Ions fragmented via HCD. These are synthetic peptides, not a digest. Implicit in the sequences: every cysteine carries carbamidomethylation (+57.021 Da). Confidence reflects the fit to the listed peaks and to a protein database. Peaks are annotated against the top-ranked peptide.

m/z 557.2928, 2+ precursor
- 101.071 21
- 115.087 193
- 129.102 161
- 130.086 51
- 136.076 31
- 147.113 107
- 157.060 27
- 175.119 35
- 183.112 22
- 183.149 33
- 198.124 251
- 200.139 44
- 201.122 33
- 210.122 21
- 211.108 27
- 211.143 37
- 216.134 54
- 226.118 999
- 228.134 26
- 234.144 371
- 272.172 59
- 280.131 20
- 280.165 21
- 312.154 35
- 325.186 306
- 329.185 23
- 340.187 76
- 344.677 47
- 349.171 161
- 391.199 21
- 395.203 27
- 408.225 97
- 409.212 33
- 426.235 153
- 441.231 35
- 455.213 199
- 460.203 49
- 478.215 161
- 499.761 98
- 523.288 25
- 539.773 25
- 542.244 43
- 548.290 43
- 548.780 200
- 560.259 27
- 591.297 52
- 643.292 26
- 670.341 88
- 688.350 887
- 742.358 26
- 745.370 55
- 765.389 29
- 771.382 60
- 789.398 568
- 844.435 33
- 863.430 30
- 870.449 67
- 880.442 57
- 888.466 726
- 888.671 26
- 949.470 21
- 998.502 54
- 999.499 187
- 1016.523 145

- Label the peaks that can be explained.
  147.113 y1, 234.144 y2, 349.171 y3, 478.215 y4, 591.297 y5, 688.350 y6, 344.677 y6(2+), 789.398 y7, 395.203 y7(2+), 888.466 y8, 1016.523 y9, 226.118 b2, 325.186 b3, 426.235 b4, 523.288 b5, 880.442 b8, 129.102 y1-H2O, 130.086 y1-NH3, 216.134 y2-H2O, 460.203 y4-H2O, 670.341 y6-H2O, 771.382 y7-H2O, 870.449 y8-H2O, 999.499 y9-NH3, 499.761 y9-H2O(2+), 408.225 b4-H2O, 409.212 b4-NH3, 949.470 b9-H2O, 198.124 a2, 548.290 prec-H2O(2+), 548.780 prec-NH3(2+), 183.112 internal VT-H2O, 183.149 internal PL-CO, 200.139 internal QV-CO, 201.122 internal VT, 211.143 internal PL, 228.134 internal QV, 340.187 internal PLE, 441.231 internal TPLE, 455.213 internal PLED, 542.244 internal PLEDS, 101.071 immonium Q

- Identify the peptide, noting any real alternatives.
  {"PQVTPLEDSK": 0.99}

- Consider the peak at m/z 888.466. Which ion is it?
  It is y8 at m/z 888.466: the last 8 residues (VTPLEDSK), charge 1+.

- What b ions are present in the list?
  b2, b3, b4, b5 and b8.

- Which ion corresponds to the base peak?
  At m/z 226.118 the ion is b2, which denotes the first 2 residues (PQ), charge 1+.

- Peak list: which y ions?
  y1, y2, y3, y4, y5, y6, y7, y8 and y9.